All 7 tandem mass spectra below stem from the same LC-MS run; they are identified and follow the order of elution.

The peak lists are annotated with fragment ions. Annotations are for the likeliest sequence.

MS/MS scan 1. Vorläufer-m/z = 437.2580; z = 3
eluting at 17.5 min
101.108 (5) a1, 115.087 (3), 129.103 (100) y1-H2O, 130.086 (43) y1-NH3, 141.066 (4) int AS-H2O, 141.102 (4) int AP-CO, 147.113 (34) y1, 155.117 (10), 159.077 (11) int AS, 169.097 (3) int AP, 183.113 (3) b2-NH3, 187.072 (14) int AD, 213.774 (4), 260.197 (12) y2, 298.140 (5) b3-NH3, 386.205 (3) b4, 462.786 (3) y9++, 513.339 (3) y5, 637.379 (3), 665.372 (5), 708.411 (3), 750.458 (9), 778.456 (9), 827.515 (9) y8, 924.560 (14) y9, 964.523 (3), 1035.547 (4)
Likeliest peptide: KADAPASRPGVLK (confidence 0.90)

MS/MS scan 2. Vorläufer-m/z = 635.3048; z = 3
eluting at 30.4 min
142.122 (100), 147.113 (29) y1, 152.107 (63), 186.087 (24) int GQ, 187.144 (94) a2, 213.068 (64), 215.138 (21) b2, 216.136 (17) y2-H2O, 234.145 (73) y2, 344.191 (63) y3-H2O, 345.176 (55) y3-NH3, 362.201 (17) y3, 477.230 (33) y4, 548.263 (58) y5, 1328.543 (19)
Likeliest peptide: LTDNERLEAEGQADQSK (confidence 0.90)

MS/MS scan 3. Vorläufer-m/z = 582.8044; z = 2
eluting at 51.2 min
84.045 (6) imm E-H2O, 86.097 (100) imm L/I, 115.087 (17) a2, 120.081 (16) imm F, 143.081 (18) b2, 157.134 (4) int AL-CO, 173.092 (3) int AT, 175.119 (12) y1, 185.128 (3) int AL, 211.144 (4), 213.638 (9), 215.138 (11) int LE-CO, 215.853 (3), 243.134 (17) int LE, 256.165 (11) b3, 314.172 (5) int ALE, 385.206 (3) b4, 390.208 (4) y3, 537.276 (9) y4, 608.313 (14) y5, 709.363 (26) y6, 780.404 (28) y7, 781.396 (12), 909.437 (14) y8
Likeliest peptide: AALEATAFQSR (confidence 0.99)

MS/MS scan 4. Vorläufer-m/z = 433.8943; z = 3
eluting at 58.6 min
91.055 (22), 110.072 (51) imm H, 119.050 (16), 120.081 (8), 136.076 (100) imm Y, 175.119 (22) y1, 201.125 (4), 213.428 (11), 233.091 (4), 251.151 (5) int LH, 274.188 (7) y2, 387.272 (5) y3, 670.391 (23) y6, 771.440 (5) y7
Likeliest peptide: YDLHTPGELVR (confidence 0.99)

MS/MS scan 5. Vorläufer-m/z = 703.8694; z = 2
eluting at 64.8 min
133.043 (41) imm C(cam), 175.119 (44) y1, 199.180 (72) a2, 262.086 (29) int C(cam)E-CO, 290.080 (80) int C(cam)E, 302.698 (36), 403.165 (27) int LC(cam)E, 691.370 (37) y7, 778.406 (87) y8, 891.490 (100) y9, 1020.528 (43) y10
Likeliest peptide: LLC(cam)ELSGSSTLAR (confidence 0.90)

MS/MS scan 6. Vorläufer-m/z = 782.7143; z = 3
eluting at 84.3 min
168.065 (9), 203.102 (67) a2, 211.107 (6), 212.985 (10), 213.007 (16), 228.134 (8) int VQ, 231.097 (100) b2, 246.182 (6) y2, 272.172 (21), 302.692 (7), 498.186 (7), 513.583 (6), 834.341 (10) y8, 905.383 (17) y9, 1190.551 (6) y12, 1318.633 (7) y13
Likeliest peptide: TEVQGDVDALKTALAGDDDDAVK (confidence 0.90)

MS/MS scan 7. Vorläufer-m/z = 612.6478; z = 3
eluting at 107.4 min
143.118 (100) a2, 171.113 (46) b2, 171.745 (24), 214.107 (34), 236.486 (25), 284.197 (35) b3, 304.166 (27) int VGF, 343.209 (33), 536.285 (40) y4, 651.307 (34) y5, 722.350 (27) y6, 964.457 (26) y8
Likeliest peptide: GILVGFVADQNADDVFR (confidence 0.90)

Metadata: Sample: Microbacterium sp. LEw-1055. Experimental condition: strain: Viu22. Peptides were produced with trypsin as the protease. Run on Q Exactive HF.